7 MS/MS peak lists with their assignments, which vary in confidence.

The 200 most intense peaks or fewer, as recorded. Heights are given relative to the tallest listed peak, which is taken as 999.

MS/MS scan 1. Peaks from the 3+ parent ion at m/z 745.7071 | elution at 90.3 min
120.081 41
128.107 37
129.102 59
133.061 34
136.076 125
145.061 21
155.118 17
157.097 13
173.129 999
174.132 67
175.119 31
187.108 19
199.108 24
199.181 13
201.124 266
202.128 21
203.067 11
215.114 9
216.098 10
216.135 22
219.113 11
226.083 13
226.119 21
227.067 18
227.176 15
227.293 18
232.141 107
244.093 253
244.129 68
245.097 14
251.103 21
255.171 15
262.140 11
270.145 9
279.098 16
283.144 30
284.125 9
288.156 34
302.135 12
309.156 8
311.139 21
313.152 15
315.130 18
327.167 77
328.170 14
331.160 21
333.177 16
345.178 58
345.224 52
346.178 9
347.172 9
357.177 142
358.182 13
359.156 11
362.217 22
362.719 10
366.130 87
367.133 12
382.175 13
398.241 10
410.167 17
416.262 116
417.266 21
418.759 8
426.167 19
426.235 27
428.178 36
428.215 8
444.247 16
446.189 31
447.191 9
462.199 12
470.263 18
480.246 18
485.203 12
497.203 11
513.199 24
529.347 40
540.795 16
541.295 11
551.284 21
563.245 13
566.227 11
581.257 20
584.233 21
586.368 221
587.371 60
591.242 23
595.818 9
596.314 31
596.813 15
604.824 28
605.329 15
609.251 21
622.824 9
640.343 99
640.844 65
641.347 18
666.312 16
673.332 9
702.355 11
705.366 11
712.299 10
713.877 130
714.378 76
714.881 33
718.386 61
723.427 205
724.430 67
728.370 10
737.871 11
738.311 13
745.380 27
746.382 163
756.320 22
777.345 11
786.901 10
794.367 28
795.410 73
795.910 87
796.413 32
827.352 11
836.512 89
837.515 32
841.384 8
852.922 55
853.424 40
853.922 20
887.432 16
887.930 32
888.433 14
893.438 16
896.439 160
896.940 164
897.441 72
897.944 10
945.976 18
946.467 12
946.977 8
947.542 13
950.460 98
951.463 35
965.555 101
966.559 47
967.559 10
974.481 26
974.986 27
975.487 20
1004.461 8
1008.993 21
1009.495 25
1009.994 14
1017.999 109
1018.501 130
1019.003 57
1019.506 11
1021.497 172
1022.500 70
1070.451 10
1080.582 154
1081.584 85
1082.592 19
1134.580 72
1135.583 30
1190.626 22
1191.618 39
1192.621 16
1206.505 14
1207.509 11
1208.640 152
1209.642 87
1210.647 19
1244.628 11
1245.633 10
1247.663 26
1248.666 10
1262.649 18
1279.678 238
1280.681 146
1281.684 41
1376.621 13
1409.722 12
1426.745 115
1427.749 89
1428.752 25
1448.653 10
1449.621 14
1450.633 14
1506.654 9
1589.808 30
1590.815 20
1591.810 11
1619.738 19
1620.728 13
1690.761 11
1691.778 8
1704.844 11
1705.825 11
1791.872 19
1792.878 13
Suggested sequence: TVSGVSDYFAQDELHGLAIGR
Certainty: near certain
PTMs: none | Formula: C98H151N27O33 | Calculated mass: 2234.0968 Da | Backbone bonds with an ion: 19 of 20 | Order not fixed by the main ion series: T1-V2
Peaks accounted for: {"175.119": "y1", "232.141": "y2", "345.224": "y3", "416.262": "y4", "529.347": "y5", "586.368": "y6", "723.427": "y7", "362.217": "y7 2+", "836.512": "y8", "418.759": "y8 2+", "965.555": "y9", "1080.582": "y10", "540.795": "y10 2+", "1208.640": "y11", "604.824": "y11 2+", "1279.678": "y12", "640.343": "y12 2+", "1426.745": "y13", "713.877": "y13 2+", "1589.808": "y14", "795.410": "y14 2+", "1704.844": "y15", "852.922": "y15 2+", "1791.872": "y16", "896.439": "y16 2+", "945.976": "y17 2+", "974.481": "y18 2+", "1017.999": "y19 2+", "201.124": "b2", "288.156": "b3", "345.178": "b4", "444.247": "b5", "215.114": "y2-NH3", "947.542": "y9-H2O", "1190.626": "y11-H2O", "1191.618": "y11-NH3", "595.818": "y11-H2O 2+", "596.314": "y11-NH3 2+", "1262.649": "y12-NH3", "1409.722": "y13-NH3", "705.366": "y13-NH3 2+", "786.901": "y14-NH3 2+", "887.432": "y16-H2O 2+", "887.930": "y16-NH3 2+", "1008.993": "y19-H2O 2+", "270.145": "b3-H2O", "327.167": "b4-H2O", "426.235": "b5-H2O", "173.129": "a2", "129.102": "int GV-CO", "145.061": "int SG", "157.097": "int GV", "187.108": "int VS", "203.067": "int SD", "216.098": "int QD-CO", "219.113": "int FA", "226.119": "int VSG-H2O", "244.093": "int QD", "244.129": "int VSG", "251.103": "int DY-CO", "279.098": "int DY", "283.144": "int YF-CO", "284.125": "int VSD-H2O", "302.135": "int VSD", "311.139": "int YF", "315.130": "int AQD", "331.160": "int SGVS", "347.172": "int FAQ", "359.156": "int GVSD", "366.130": "int SDY", "382.175": "int YFA", "426.167": "int DYF", "462.199": "int FAQD", "497.203": "int DYFA", "513.199": "int SDYF", "120.081": "imm(F)", "136.076": "imm(Y)", "174.132": "a2 M+1", "202.128": "b2 M+1", "245.097": "int QD M+1", "328.170": "b4-H2O M+1", "346.178": "b4 M+1", "362.719": "y7 2+ M+1", "367.133": "int SDY M+1", "417.266": "y4 M+1", "541.295": "y10 2+ M+1", "587.371": "y6 M+1", "596.813": "y11-NH3 2+ M+1", "605.329": "y11 2+ M+1", "640.844": "y12 2+ M+1", "641.347": "y12 2+ M+2", "714.378": "y13 2+ M+1", "714.881": "y13 2+ M+2", "724.430": "y7 M+1", "795.910": "y14 2+ M+1", "796.413": "y14 2+ M+2", "837.515": "y8 M+1", "853.424": "y15 2+ M+1", "853.922": "y15 2+ M+2", "888.433": "y16-NH3 2+ M+1", "896.940": "y16 2+ M+1", "897.441": "y16 2+ M+2", "897.944": "y16 2+ M+3", "966.559": "y9 M+1", "967.559": "y9 M+2", "974.986": "y18 2+ M+1", "975.487": "y18 2+ M+2", "1009.495": "y19-H2O 2+ M+1", "1009.994": "y19-H2O 2+ M+2", "1018.501": "y19 2+ M+1", "1019.003": "y19 2+ M+2", "1019.506": "y19 2+ M+3", "1081.584": "y10 M+1", "1082.592": "y10 M+2", "1192.621": "y11-NH3 M+1", "1209.642": "y11 M+1", "1210.647": "y11 M+2", "1280.681": "y12 M+1", "1281.684": "y12 M+2", "1427.749": "y13 M+1", "1428.752": "y13 M+2", "1590.815": "y14 M+1", "1591.810": "y14 M+2", "1792.878": "y16 M+1"}

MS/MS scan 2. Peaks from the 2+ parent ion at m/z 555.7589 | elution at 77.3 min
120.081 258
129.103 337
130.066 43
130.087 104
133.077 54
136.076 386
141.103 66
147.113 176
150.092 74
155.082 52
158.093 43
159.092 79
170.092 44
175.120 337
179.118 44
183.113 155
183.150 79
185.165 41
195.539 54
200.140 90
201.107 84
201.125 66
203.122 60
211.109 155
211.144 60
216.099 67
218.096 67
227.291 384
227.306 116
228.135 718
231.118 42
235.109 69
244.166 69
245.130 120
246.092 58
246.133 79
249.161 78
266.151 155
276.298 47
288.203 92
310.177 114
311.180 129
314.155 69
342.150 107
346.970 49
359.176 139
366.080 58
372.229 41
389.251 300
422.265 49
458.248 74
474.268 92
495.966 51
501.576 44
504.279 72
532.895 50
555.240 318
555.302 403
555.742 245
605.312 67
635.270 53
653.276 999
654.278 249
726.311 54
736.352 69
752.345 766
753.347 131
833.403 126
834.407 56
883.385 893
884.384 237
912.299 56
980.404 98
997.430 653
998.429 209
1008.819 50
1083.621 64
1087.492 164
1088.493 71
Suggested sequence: INMVC[Methylthio]DTLR
Certainty: near certain
PTMs: methylthio (MMTS) blocking on C5 | Formula: C44H79N13O14S3 | Calculated mass: 1109.5032 Da | Backbone bonds with an ion: 8 of 8 | Order not fixed by the main ion series: none
Peaks accounted for: {"175.120": "y1", "288.203": "y2", "389.251": "y3", "504.279": "y4", "653.276": "y5", "752.345": "y6", "883.385": "y7", "997.430": "y8", "228.135": "b2", "359.176": "b3", "458.248": "b4", "158.093": "y1-NH3", "372.229": "y3-NH3", "635.270": "y5-H2O", "980.404": "y8-NH3", "211.109": "b2-NH3", "342.150": "b3-NH3", "200.140": "a2", "203.122": "int MV-CO", "218.096": "int NM-CO", "231.118": "int MV", "246.092": "int NM", "366.080": "int C[Methylthio]DT", "654.278": "y5 M+1", "753.347": "y6 M+1", "884.384": "y7 M+1", "998.429": "y8 M+1"}

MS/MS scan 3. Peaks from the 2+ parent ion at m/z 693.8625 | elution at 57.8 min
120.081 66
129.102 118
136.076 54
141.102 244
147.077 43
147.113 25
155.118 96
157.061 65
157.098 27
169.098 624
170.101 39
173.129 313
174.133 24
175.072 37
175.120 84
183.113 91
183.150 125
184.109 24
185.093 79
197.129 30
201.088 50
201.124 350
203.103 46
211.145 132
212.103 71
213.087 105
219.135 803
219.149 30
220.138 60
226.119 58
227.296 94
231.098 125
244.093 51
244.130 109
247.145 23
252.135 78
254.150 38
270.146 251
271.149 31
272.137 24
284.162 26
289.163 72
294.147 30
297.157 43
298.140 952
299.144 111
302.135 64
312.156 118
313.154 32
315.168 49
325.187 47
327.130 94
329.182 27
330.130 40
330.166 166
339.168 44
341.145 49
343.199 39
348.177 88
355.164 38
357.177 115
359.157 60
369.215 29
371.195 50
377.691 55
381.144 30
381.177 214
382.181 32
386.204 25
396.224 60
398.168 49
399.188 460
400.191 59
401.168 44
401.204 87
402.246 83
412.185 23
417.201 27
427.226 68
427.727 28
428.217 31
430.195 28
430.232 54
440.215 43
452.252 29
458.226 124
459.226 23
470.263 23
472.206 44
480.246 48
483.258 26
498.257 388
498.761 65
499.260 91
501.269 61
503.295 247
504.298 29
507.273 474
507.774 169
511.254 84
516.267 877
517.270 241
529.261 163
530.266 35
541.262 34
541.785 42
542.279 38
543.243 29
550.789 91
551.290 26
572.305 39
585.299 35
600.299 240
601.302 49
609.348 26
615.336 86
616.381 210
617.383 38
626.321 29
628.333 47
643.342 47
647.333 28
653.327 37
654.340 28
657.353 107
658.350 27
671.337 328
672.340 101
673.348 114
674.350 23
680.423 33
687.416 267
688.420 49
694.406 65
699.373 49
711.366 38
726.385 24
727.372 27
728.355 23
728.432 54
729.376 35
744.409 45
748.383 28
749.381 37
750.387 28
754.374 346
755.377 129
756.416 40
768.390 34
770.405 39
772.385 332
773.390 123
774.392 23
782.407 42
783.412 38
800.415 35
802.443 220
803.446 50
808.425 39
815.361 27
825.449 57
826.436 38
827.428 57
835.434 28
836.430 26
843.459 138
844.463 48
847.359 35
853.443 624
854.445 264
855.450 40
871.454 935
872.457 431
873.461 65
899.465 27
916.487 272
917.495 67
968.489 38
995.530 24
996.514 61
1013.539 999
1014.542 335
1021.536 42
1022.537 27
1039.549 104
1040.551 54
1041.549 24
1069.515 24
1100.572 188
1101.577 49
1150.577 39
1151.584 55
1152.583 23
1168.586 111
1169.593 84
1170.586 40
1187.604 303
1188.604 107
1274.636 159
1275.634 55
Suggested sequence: KDDVAAATVPAETV
Certainty: near certain
PTMs: none | Formula: C59H99N15O23 | Calculated mass: 1385.7038 Da | Backbone bonds with an ion: 10 of 13 | Order not fixed by the main ion series: K1-D2, P10-A11, T13-V14
Peaks accounted for: {"219.135": "y2", "348.177": "y3", "516.267": "y5", "615.336": "y6", "244.130": "b2", "359.157": "b3", "458.226": "b4", "529.261": "b5", "600.299": "b6", "671.337": "b7", "772.385": "b8", "871.454": "b9", "1039.549": "b11", "1168.586": "b12", "201.124": "y2-H2O", "330.166": "y3-H2O", "401.204": "y4-H2O", "498.257": "y5-H2O", "226.119": "b2-H2O", "341.145": "b3-H2O", "440.215": "b4-H2O", "511.254": "b5-H2O", "653.327": "b7-H2O", "754.374": "b8-H2O", "377.691": "b8-H2O 2+", "853.443": "b9-H2O", "427.226": "b9-H2O 2+", "1021.536": "b11-H2O", "1150.577": "b12-H2O", "626.321": "b13-H2O 2+", "430.232": "a4", "501.269": "a5", "572.305": "a6", "643.342": "a7", "843.459": "a9", "298.140": "int PAE", "302.135": "int AET", "315.168": "int AAAT", "330.130": "int DDV", "343.199": "int AATV", "357.177": "int DVAA", "369.215": "int ATVP", "399.188": "int PAET", "401.168": "int DDVA", "220.138": "y2 M+1", "299.144": "int PAE M+1", "400.191": "int PAET M+1", "427.727": "b9-H2O 2+ M+1", "459.226": "b4 M+1", "499.260": "y5-H2O M+1", "517.270": "y5 M+1", "530.266": "b5 M+1", "601.302": "b6 M+1", "672.340": "b7 M+1", "755.377": "b8-H2O M+1", "773.390": "b8 M+1", "774.392": "b8 M+2", "844.463": "a9 M+1", "854.445": "b9-H2O M+1", "855.450": "b9-H2O M+2", "872.457": "b9 M+1", "873.461": "b9 M+2", "1022.537": "b11-H2O M+1", "1040.551": "b11 M+1", "1041.549": "b11 M+2", "1151.584": "b12-H2O M+1", "1152.583": "b12-H2O M+2", "1169.593": "b12 M+1"}

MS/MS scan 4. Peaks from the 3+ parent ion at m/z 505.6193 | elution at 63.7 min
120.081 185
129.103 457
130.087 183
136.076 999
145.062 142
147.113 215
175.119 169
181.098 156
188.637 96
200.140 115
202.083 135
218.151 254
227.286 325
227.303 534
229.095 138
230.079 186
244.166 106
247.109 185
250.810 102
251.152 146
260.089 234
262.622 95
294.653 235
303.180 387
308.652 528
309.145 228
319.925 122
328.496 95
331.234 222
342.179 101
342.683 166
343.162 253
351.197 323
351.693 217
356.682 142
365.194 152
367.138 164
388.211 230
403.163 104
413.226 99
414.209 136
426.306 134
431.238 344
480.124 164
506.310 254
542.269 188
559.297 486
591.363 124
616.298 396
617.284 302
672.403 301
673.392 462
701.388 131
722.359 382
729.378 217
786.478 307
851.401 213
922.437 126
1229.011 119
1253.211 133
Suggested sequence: IHHNNLLNN[Deamidated]ILAK
Certainty: toss-up
Competing matches: IHHNNLLN[Deamidated]NILAK (toss-up)
Peaks accounted for for the first candidate: {"147.113": "y1", "218.151": "y2", "331.234": "y3", "673.392": "y6", "786.478": "y7", "701.388": "y12 2+", "251.152": "b2", "388.211": "b3", "616.298": "b5", "308.652": "b5 2+", "729.378": "b6", "365.194": "b6 2+", "129.103": "y1-H2O", "130.087": "y1-NH3", "200.140": "y2-H2O", "426.306": "y4-H2O", "356.682": "b6-NH3 2+", "413.226": "b7-NH3 2+", "342.179": "int NNL", "343.162": "int LNN[Deamidated]"}

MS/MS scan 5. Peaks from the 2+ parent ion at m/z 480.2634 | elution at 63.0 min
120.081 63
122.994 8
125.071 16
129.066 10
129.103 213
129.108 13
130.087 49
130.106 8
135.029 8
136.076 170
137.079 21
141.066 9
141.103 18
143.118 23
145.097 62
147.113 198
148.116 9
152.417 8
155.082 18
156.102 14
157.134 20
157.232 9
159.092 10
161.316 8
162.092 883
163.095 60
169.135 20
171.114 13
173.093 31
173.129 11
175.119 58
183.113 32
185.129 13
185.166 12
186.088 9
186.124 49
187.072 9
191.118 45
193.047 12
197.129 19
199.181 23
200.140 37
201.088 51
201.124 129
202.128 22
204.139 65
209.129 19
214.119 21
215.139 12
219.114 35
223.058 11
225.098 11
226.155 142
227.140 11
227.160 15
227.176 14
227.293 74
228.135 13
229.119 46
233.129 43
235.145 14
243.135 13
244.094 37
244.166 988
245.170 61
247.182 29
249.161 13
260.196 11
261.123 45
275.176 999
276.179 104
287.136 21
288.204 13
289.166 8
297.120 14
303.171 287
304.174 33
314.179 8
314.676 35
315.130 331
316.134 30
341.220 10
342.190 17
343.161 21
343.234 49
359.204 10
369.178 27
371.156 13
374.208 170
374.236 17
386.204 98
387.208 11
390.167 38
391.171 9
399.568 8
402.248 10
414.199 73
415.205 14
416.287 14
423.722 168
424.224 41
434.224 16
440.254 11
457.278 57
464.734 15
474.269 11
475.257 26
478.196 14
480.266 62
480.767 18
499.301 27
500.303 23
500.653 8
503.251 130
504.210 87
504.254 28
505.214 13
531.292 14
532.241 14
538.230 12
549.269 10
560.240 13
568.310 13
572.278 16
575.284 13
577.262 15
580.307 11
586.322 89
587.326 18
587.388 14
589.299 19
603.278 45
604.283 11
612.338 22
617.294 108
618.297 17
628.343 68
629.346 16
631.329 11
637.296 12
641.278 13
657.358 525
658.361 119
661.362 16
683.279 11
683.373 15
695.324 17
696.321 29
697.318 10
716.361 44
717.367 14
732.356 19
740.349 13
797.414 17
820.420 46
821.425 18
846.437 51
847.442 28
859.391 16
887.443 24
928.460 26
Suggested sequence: [Delta:H(2)C(2)]-IYAENVPK
Certainty: very likely
PTMs: an acetaldehyde adduct on the N-terminus | Calculated mass: 958.5124 Da | Backbone bonds with an ion: 7 of 7 | Order not fixed by the main ion series: none
Peaks accounted for: {"147.113": "y1", "244.166": "y2", "343.234": "y3", "457.278": "y4", "586.322": "y5", "657.358": "y6", "820.420": "y7", "303.171": "b2", "374.208": "b3", "503.251": "b4", "617.294": "b5", "716.361": "b6", "129.103": "y1-H2O", "130.087": "y1-NH3", "226.155": "y2-H2O", "227.140": "y2-NH3", "440.254": "y4-NH3", "568.310": "y5-H2O", "275.176": "a2", "475.257": "a4", "589.299": "a5", "480.266": "parent 2+", "169.135": "int VP-CO", "173.093": "int AE-CO", "186.124": "int NV-CO", "197.129": "int VP", "201.088": "int AE", "214.119": "int NV", "244.094": "int EN", "297.120": "int AEN-H2O", "315.130": "int AEN", "343.161": "int ENV", "414.199": "int AENV", "478.196": "int YAEN", "136.076": "imm(Y)", "130.106": "y1-H2O M+1", "137.079": "imm(Y) M+1", "148.116": "y1 M+1", "227.160": "y2-H2O M+1", "245.170": "y2 M+1", "276.179": "a2 M+1", "304.174": "b2 M+1", "316.134": "int AEN M+1", "415.205": "int AENV M+1", "480.767": "parent 2+ M+1", "504.254": "b4 M+1", "587.326": "y5 M+1", "618.297": "b5 M+1", "658.361": "y6 M+1", "717.367": "b6 M+1", "821.425": "y7 M+1"}

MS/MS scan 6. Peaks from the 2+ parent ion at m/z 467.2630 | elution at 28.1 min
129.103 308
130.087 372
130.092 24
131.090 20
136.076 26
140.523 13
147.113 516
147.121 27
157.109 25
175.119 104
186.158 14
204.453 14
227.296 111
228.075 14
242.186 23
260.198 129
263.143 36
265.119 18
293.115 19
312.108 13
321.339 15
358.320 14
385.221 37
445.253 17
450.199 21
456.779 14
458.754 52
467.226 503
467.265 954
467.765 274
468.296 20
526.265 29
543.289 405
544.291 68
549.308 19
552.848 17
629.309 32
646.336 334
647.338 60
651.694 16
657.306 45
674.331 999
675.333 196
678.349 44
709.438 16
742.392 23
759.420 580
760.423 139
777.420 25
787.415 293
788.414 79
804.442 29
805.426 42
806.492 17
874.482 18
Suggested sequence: RVETGMIK
Certainty: near certain
PTMs: none | Formula: C39H72N12O12S | Calculated mass: 932.5113 Da | Backbone bonds with an ion: 6 of 7 | Order not fixed by the main ion series: T4-G5
Peaks accounted for: {"147.113": "y1", "260.198": "y2", "549.308": "y5", "678.349": "y6", "777.420": "y7", "385.221": "b3", "543.289": "b5", "674.331": "b6", "787.415": "b7", "129.103": "y1-H2O", "130.087": "y1-NH3", "242.186": "y2-H2O", "526.265": "b5-NH3", "263.143": "b5-H2O 2+", "657.306": "b6-NH3", "646.336": "a6", "759.420": "a7", "458.754": "parent-NH3 2+", "467.265": "parent 2+", "131.090": "y1-NH3 M+1", "467.765": "parent 2+ M+1", "544.291": "b5 M+1", "647.338": "a6 M+1", "675.333": "b6 M+1", "760.423": "a7 M+1", "788.414": "b7 M+1"}

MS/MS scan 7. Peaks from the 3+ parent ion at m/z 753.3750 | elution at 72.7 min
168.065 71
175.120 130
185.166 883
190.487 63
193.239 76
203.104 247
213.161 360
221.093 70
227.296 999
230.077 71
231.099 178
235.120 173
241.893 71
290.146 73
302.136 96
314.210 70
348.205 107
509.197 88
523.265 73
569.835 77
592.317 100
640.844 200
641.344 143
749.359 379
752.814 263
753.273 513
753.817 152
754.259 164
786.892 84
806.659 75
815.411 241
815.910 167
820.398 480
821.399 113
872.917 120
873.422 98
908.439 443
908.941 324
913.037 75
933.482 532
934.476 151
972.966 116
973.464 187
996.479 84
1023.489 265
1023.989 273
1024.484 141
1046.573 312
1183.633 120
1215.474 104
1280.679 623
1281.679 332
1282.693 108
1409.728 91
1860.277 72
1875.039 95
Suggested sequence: LVTEADGYQ[Deamidated]PHLIAPEQGYR
Certainty: near certain
PTMs: deamidation on Q9 | Formula: C101H152N26O33 | Calculated mass: 2257.1015 Da | Backbone bonds with an ion: 15 of 19 | Order not fixed by the main ion series: L1-V2, P15-E16, Q17-Y19
Peaks accounted for: {"175.120": "y1", "523.265": "y4", "749.359": "y6", "820.398": "y7", "933.482": "y8", "1046.573": "y9", "1183.633": "y10", "592.317": "y10 2+", "1280.679": "y11", "640.844": "y11 2+", "1409.728": "y12", "786.892": "y13 2+", "815.411": "y14 2+", "872.917": "y15 2+", "908.439": "y16 2+", "972.966": "y17 2+", "1023.489": "y18 2+", "213.161": "b2", "314.210": "b3", "185.166": "a2", "203.104": "int TE-CO", "221.093": "int GY", "231.099": "int TE", "235.120": "int PH", "302.136": "int TEA", "348.205": "int PHL", "641.344": "y11 2+ M+1", "815.910": "y14 2+ M+1", "821.399": "y7 M+1", "873.422": "y15 2+ M+1", "908.941": "y16 2+ M+1", "973.464": "y17 2+ M+1", "1023.989": "y18 2+ M+1", "1024.484": "y18 2+ M+2", "1281.679": "y11 M+1", "1282.693": "y11 M+2"}

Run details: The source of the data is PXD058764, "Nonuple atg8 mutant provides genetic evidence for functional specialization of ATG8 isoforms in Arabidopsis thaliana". Material from Arabidopsis thaliana was analysed. Conditions of this sample: strain: Col-0; material: seedlings, 7-day-old; extract: streptavidin pull-down of biotinylated proteins, on-bead trypsin digest. The protein sample was treated with trypsin for digestion. Fragmentation was carried out by HCD, with Orbitrap Exploris 480 as the instrument.